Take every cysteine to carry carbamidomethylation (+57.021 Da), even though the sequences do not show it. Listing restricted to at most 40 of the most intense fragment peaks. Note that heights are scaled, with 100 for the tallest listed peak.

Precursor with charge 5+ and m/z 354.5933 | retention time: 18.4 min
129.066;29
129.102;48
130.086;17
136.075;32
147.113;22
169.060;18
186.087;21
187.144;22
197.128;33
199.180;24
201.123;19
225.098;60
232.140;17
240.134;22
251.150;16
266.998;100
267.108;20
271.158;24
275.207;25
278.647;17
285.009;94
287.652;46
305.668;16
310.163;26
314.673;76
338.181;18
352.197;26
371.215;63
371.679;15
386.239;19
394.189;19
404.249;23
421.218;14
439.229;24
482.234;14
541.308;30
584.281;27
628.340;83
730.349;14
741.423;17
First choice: TIHSYQGQIISHEKK
Certainty: 0.99
Competing matches: none in contention
Formula: C78H125N23O24
Calculated mass: 1767.9268 Da
Protein: Melanoma inhibitory activity protein 2 (MIA2, Q96PC5)
Organism: Homo sapiens
Observed mass: 1767.930 Da
Residues whose order the peaks leave open: T1-H3, Y5-Q6, Q8-I9
Explained peaks: y1-H2O (129.102); y1-NH3 (130.086); imm Y (136.075); y1 (147.113); int(QG) (186.087); a2 (187.144); b2-H2O (197.128); int(IS) (201.123); int(HS) (225.098); int(IH) (251.150); int(HE) (267.108); y4^2+ (271.158); y2 (275.207); y5-H2O^2+ (305.668); y5^2+ (314.673); int(IHS) (338.181); b3 (352.197); y6^2+ (371.215); y3-H2O (386.239); b7^2+ (394.189); y3 (404.249); b4-H2O (421.218); b4 (439.229); int(SHEK) (482.234); y4 (541.308); b5-H2O (584.281); y5 (628.340); b6 (730.349); y6 (741.423)

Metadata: Sample from Homo sapiens. Experimental condition: clinical group: histologically normal; time: fetal; material: testis; extract: basic reversed-phase peptide fractionation; method: basic reversed-phase fractionation, LTQ Orbitrap Elite; fraction: 21. Enzyme used for proteolysis: trypsin. Fragmentation type: HCD.